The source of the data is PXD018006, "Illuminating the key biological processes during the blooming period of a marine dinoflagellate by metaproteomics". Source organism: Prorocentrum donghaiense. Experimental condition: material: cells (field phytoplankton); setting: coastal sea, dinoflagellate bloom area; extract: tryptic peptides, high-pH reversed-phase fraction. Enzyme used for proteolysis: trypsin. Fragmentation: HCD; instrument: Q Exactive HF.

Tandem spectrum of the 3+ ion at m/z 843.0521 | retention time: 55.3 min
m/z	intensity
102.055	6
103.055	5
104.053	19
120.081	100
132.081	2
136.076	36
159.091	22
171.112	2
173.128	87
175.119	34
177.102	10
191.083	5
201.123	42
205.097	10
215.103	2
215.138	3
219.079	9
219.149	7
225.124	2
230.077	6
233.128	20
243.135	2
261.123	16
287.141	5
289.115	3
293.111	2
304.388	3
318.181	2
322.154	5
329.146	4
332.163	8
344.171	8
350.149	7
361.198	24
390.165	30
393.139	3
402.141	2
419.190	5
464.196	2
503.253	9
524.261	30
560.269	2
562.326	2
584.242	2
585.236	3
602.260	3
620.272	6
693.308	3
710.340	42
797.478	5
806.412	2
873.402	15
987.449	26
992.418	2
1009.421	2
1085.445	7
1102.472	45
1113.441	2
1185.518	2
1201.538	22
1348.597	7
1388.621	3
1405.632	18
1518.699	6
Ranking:
  SLMSSNPYELGFVDNYWYWR (confidence 99%)
Modifications: none; Calculated mass: 2526.1314 Da; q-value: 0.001
Peak labels: 102.06: imm(E), 104.05: imm(M), 120.08: imm(F), 136.08: imm(Y), 159.09: imm(W), 171.11: internal LG, 173.13: a(2), 175.12: y(1), 177.10: internal GF-CO, 191.08: internal MS-CO, 201.12: b(2), 205.10: internal GF, 215.10: internal VD, 215.14: internal EL-CO, 219.08: internal MS, 225.12: internal EL-H2O, 230.08: internal DN, 233.13: internal PY-CO, 243.14: internal EL, 261.12: internal PY, 289.12: internal SSN, 293.11: internal YE, 318.18: internal LGF, 322.15: internal YW-CO, 329.15: internal VDN, 332.16: b(3), 344.17: y(2)-NH3, 350.15: internal YW, 361.20: y(2), 390.17: internal PYE, 393.14: internal DNY, 419.19: b(4), 503.25: internal PYEL, 524.26: y(3), 560.27: internal PYELG, 602.26: b(6)-H2O, 620.27: b(6), 693.31: y(4)-NH3, 710.34: y(4), 873.40: y(5), 987.45: y(6), 1009.42: b(9), 1085.45: y(7)-NH3, 1102.47: y(7), 1201.54: y(8), 1348.60: y(9), 1405.63: y(10), 1518.70: y(11)